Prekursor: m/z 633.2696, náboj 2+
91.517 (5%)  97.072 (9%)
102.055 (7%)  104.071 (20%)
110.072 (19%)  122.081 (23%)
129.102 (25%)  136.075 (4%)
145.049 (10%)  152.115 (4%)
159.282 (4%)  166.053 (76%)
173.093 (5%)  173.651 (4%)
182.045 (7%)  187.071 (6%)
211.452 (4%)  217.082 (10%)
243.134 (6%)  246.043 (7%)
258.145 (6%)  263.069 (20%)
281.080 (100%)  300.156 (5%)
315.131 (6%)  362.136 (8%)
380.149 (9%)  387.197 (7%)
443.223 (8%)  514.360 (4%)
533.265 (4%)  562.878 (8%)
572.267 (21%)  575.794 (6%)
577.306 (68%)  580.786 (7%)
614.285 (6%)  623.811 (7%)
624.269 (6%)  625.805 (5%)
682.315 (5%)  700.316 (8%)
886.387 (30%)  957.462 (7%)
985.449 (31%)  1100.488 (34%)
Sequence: KENAEQGEVDM[+15.9949]
Match confidence: high, 99%
PTMs: oxidation on M11
Calculated monoisotopic mass: 1264.5241 Da
Mass error: +0.4 ppm
Bonds covered: 7 of 10
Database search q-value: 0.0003
From protein: CD99 antigen (CD99, P14209)
Protein positions: 156-166
Neutral mass: 1264.525 Da
Stretches of unproven order: K1-E2, N3-A4, G7-E8
Ions assigned:
281.080 y2
166.053 y1
1100.488 b10
985.449 b9
886.387 b8
572.267 b5
263.069 y2-H2O
217.082 y2-CH4SO
380.149 y3
443.223 b4
362.136 y3-H2O
700.316 b6
957.462 a9
102.055 E immonium
624.269 p-H2O^2+
315.131 internal-ENA
258.145 b2
187.071 internal-GE
682.315 b6-H2O

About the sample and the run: Sample source (organism): Homo sapiens. Experimental condition: strain: HMy2.C1R transfected with HLA-B*40:02; material: B lymphoblastoid cells; extract: HLA class I-bound peptides (W6/32 immunoaffinity, acid elution). The spectra come from peptides that were not subjected to protease digestion. Spectra from Q Exactive, fragmentation method HCD.